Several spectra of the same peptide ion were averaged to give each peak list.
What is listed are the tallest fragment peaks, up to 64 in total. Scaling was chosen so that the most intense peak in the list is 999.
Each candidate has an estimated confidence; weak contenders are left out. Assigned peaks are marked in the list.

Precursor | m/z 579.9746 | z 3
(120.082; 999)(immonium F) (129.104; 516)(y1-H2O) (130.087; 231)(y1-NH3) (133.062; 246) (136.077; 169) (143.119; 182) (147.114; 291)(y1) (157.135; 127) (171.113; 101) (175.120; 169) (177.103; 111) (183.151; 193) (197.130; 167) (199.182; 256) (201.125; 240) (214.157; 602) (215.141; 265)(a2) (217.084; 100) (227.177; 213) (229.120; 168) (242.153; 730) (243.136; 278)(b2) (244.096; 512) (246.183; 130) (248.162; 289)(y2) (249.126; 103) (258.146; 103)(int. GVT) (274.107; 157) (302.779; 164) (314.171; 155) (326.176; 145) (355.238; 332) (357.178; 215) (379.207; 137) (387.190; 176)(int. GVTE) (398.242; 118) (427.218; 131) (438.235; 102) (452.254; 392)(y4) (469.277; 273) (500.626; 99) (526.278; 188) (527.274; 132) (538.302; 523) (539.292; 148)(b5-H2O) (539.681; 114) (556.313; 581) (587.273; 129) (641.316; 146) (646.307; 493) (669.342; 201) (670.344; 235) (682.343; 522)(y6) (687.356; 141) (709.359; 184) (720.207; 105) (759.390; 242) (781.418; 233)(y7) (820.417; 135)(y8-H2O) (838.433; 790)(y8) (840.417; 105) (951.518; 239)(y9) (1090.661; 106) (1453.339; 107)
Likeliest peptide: [+58.0055]-ALLNSMVIGVTEGFTK (0.99)
Modifications: carboxymethylation on the N-terminus; Molecular formula: C77H128N18O25S; Explained intensity: 35%; Protein match: Large ribosomal subunit protein uL6 (rplF, P0AG55); Residues: 70-85; Organism: Escherichia coli; Order not fixed by the main ion series: A1-L2, L3-V7, T11-E12, G13-F14

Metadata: Taxon: Escherichia coli. Frag. method: HCD.